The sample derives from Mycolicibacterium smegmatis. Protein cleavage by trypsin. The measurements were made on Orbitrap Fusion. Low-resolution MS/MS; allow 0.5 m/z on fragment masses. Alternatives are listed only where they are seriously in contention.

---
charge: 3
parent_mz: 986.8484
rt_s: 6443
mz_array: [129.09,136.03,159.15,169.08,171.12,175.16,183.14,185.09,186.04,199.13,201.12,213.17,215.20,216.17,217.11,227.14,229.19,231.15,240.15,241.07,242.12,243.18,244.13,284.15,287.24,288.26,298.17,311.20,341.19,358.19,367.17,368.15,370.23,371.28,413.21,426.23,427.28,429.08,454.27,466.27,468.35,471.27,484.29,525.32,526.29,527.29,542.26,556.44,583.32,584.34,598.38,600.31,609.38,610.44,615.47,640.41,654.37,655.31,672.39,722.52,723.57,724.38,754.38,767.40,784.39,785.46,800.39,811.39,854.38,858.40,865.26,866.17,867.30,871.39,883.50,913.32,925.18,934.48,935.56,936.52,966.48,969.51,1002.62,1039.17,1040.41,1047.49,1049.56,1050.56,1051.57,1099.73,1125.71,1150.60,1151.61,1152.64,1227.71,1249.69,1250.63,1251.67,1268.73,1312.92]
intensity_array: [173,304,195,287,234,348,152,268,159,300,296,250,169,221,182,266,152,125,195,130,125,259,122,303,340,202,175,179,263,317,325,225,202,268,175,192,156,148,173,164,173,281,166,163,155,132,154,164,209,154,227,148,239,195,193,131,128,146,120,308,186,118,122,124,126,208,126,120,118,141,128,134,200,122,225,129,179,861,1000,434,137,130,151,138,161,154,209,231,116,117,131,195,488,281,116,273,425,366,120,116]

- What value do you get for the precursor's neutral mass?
  2957.523 Da [(m/z − 1.00728) × 3].

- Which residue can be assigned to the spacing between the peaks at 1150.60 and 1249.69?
  Spacing 99.09 -> valine (V), residue mass 99.07.

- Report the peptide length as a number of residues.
  Its length is 28 residues.

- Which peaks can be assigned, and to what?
  m/z 175.16: y1
m/z 213.17: y3^2+
m/z 609.38: y5
m/z 722.52: y6
m/z 934.48: y8
m/z 1049.56: y9
m/z 1150.60: y10
m/z 1249.69: y11
m/z 216.17: b2
m/z 287.24: b3
m/z 358.19: b4
m/z 471.27: b5
m/z 542.26: b6
m/z 784.39: b8
m/z 883.50: b9
m/z 199.13: b2-NH3
m/z 341.19: b4-NH3
m/z 454.27: b5-NH3
m/z 654.37: b7-NH3
m/z 767.40: b8-NH3
m/z 525.32: b6-NH3 or y9^2+
m/z 136.03: Y immonium
m/z 723.57: y6 isotope

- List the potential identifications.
  * TNAALAELVTELPEGTVVTDPDILASYR	0.99

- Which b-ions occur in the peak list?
  b2, b3, b4, b5, b6, b8 and b9.

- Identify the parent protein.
  Glycolate oxidase FAD-linked subunit (MSMEI_4909, I7FRG0), residues 2 to 29.

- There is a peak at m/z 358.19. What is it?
  mz=358.19; ion=b4; description=the first 4 residues (TNAA), charge 1+

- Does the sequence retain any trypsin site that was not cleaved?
  No.